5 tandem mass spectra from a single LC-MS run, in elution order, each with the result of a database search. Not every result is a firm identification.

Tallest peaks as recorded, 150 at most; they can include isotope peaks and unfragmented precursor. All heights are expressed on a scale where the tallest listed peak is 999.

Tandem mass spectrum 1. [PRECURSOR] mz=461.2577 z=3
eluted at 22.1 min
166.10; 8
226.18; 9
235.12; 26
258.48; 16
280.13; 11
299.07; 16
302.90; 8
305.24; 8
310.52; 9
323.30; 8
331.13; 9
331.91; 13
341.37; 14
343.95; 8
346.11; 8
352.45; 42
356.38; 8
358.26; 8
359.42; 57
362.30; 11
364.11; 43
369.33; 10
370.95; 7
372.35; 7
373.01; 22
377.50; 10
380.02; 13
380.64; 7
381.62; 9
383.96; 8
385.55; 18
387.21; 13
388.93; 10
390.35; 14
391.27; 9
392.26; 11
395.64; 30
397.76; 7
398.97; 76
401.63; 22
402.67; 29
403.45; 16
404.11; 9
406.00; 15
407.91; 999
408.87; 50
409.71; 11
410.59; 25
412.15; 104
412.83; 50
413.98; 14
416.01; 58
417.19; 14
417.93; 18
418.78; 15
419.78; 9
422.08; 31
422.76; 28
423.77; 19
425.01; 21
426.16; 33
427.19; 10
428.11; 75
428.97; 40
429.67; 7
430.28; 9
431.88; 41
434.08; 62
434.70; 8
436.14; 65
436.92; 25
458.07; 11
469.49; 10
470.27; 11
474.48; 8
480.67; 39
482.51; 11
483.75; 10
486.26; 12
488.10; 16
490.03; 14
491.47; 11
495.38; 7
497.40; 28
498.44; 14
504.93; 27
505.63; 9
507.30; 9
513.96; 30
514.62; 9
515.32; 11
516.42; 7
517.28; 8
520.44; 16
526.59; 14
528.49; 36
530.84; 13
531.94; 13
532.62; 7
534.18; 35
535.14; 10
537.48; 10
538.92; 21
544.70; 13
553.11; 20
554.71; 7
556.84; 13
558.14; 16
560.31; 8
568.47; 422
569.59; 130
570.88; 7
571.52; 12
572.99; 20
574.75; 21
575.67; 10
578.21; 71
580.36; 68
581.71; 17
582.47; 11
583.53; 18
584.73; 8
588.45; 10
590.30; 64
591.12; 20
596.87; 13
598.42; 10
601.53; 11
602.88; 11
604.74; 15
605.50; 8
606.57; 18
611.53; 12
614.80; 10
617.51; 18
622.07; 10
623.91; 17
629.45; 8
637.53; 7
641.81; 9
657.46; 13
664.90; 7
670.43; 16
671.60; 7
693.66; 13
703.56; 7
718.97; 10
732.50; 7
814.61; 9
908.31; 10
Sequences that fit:
- VKKPDPHYIER: 0.25
Precursor neutral mass: 1380.751 Da
Peak identities:
* 359.42 = y5^2
* 407.91 = y6^2
* 513.96 = y8^2
* 568.47 = b5
* 569.59 = b5 iso1
* 580.36 = y4

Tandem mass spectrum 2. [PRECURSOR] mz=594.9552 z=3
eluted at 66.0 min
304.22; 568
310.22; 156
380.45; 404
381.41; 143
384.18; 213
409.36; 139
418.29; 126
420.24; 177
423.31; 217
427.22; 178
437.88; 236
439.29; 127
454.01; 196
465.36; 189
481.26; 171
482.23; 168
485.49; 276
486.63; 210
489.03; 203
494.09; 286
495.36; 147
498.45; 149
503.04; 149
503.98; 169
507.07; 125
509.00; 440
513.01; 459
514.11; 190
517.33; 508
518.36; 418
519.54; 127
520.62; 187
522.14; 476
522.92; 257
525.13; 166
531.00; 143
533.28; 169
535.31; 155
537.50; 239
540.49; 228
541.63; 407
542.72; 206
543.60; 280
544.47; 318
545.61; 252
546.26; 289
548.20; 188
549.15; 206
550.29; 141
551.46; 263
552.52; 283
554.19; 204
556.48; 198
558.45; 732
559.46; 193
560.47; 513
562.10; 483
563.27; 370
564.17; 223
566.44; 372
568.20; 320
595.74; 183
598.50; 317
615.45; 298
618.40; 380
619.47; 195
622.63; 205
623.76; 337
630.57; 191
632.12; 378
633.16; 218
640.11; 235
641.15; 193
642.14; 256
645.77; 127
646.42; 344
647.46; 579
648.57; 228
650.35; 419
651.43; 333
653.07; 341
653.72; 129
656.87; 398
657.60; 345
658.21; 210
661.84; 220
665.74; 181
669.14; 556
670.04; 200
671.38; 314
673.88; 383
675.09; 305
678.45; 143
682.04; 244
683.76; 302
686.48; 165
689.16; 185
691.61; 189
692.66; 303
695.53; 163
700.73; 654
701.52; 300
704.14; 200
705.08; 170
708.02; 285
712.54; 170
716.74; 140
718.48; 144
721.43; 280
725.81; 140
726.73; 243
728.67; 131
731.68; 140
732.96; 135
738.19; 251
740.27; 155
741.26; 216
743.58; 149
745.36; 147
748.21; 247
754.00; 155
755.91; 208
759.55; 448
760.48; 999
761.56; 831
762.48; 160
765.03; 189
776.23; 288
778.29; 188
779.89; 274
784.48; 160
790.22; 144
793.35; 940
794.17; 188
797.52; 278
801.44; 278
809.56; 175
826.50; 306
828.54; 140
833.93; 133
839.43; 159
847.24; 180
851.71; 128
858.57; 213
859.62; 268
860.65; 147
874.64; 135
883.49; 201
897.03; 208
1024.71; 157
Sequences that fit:
- MDHSPVLEDPIDMKR: 0.65
Precursor neutral mass: 1781.844 Da
Peak identities:
* 384.18 = b3
* 437.88 = y7^2
* 513.01 = b9^2 or y13^3
* 549.15 = y4
* 568.20 = b5
* 656.87 = y11^2
* 700.73 = y12^2
* 759.55 = y6
* 826.50 = y14^2

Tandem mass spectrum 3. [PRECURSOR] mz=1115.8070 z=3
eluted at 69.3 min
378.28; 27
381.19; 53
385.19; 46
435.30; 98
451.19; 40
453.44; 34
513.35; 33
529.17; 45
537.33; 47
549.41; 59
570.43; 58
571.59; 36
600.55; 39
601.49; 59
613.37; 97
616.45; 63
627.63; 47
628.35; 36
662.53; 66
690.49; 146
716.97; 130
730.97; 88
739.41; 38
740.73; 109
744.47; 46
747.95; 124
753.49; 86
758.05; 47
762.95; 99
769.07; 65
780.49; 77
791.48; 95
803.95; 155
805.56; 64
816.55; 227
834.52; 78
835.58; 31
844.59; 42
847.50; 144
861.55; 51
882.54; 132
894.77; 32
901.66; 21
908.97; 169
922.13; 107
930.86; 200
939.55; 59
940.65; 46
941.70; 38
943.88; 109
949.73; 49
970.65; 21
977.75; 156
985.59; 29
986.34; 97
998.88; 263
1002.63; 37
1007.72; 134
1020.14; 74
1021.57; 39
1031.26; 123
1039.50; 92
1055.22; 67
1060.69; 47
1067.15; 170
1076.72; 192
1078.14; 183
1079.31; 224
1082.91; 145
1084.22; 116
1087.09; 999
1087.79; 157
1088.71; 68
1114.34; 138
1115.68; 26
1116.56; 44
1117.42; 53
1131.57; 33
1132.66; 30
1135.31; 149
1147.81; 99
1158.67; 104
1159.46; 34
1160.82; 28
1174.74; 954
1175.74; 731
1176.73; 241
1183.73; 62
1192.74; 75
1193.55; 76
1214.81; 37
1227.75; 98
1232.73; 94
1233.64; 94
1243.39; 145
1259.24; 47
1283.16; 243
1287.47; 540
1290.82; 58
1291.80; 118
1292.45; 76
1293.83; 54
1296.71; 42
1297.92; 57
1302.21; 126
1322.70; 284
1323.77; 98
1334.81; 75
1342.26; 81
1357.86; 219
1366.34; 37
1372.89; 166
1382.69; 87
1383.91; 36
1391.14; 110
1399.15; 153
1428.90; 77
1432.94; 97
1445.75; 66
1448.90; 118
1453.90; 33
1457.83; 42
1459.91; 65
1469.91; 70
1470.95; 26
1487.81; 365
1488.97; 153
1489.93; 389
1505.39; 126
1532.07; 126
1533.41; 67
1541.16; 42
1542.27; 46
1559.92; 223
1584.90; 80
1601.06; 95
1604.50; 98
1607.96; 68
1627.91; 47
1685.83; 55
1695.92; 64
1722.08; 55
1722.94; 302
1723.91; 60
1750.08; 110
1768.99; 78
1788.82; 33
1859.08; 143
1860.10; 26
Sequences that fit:
- [-17.0265]-QQVNYEHGGYYHVYHPTDPNEVADDMQR: 0.35
Precursor neutral mass: 3344.399 Da
Peak identities:
* 435.30 = b4-H2O
* 453.44 = b4
* 549.41 = y4
* 616.45 = b5
* 834.52 = y7
* 835.58 = y7 iso1
* 861.55 = b14^2
* 882.54 = b7
* 939.55 = b8
* 943.88 = y16^2
* 1135.31 = b19^2
* 1174.74 = y10
* 1232.73 = y21^2
* 1322.70 = b11
* 1323.77 = b11 iso1
* 1399.15 = b24^2
* 1459.91 = b12
* 1487.81 = y13
* 1488.97 = y13 iso1
* 1859.08 = b15
* 1860.10 = b15 iso1

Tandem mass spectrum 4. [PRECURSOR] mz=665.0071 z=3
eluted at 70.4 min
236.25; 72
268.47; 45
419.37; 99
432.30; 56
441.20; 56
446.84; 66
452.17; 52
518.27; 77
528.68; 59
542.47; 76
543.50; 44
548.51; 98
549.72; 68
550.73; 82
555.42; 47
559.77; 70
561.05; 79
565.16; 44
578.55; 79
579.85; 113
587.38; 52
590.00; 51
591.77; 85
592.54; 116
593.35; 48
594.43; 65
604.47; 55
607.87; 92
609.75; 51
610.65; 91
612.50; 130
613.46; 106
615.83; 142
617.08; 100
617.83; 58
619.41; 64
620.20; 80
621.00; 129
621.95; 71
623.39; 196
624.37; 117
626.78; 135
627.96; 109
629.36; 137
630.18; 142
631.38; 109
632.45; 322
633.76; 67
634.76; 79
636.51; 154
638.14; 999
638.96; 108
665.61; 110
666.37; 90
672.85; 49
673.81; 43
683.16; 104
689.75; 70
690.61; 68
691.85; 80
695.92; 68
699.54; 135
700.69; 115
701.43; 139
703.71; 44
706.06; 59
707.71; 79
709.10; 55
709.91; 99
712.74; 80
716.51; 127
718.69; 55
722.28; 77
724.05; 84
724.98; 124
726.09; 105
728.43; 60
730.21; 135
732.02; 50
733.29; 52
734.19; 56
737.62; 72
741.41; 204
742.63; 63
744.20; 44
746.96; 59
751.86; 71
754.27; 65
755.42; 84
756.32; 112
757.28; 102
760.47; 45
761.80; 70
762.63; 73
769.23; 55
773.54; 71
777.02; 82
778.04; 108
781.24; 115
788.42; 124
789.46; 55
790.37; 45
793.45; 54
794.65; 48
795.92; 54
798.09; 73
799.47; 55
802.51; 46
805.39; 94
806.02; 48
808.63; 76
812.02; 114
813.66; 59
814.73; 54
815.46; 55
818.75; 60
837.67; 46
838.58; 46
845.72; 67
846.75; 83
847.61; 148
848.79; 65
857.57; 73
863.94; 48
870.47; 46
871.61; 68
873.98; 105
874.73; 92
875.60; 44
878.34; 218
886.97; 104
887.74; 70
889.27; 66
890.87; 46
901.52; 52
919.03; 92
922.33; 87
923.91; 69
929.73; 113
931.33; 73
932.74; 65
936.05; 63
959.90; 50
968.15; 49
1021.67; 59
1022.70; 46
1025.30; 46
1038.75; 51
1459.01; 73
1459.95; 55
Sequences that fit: no peptide assigned
Precursor neutral mass: 1991.999 Da

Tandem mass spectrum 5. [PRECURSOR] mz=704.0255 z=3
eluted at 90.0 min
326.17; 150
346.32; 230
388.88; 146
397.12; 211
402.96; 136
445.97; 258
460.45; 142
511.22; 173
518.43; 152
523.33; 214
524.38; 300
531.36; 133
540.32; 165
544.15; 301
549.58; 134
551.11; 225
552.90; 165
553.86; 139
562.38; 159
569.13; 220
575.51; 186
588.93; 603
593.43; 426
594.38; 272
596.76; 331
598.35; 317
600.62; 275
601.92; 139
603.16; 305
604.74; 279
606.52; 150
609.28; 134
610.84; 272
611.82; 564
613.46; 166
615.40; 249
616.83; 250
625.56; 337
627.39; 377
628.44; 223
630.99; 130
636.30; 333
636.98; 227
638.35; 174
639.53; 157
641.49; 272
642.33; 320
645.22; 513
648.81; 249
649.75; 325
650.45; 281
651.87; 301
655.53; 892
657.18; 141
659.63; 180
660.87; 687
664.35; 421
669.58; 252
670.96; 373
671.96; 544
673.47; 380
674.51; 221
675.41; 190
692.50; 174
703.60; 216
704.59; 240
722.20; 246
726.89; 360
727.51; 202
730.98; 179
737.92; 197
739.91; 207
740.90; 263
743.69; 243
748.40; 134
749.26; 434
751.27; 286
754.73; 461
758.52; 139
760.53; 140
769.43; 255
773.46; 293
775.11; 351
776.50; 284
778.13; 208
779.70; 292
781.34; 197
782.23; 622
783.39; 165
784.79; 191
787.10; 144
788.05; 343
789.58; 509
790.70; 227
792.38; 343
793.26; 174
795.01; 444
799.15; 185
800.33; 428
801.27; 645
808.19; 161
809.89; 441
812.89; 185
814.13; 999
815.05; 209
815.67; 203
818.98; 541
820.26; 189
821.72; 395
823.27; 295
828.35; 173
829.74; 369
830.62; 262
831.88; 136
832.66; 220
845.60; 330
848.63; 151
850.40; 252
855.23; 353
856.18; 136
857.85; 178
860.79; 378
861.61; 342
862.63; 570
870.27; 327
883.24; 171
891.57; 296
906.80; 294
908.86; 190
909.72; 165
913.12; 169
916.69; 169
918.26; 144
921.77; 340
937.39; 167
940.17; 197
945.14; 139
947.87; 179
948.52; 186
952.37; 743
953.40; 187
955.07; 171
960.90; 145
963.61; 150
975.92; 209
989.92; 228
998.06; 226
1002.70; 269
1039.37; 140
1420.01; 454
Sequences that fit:
- ITMGAGMMKQSLGLPAANYR: 0.55
Precursor neutral mass: 2109.055 Da
Peak identities:
* 346.32 = b3 or y6^2
* 523.33 = y4
* 531.36 = y10^2 or b6
* 625.56 = b12^2
* 659.63 = y12^2
* 818.98 = y15^2
* 829.74 = b17^2
* 883.24 = y17^2
* 948.52 = y18^2

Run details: Origin (species): Haloferax volcanii. Recorded for this sample: material: cytoplasmic extract, nickel affinity eluate; extract: His6-tag co-affinity isolation, tryptic digest. Digestion of the proteins employed trypsin. How were the spectra acquired? On LTQ Orbitrap Velos, using CID. MS2 resolution: low (0.5 m/z tolerance).